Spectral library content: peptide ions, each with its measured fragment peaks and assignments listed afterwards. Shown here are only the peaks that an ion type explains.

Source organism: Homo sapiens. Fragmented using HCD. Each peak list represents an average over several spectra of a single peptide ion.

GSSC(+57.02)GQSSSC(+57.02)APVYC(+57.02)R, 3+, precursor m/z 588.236
133.044[12%] <imm(C(cam))>
145.061[2%] <b(2)>
169.134[9%] <internal PV-CO>
175.120[7%] <y(1)>
197.129[4%] <internal PV>
214.083[2%] <b(3)-H2O>
248.071[3%] <internal SC(+57.02)>
318.124[2%] <y(2)-NH3>
335.151[5%] <y(2)>
346.119[4%] <internal C(+57.02)GQ>
347.672[26%] <y(5)++>
374.114[2%] <b(4)-H2O>
383.191[2%] <y(6)++>
392.125[2%] <b(4)>
433.151[2%] <internal SC(+57.02)GQ>
481.189[3%] <y(3)-NH3>
498.215[23%] <y(3)>
559.194[2%] <b(6)-H2O>
577.205[4%] <b(6)>
597.283[14%] <y(4)>
646.227[3%] <b(7)-H2O>
677.310[4%] <y(5)-NH3>
694.337[100%] <y(5)>
733.260[3%] <b(8)-H2O>
751.270[2%] <b(8)>
765.374[14%] <y(6)>
925.406[5%] <y(7)>
1012.439[2%] <y(8)>
Match confidence: confident, 99%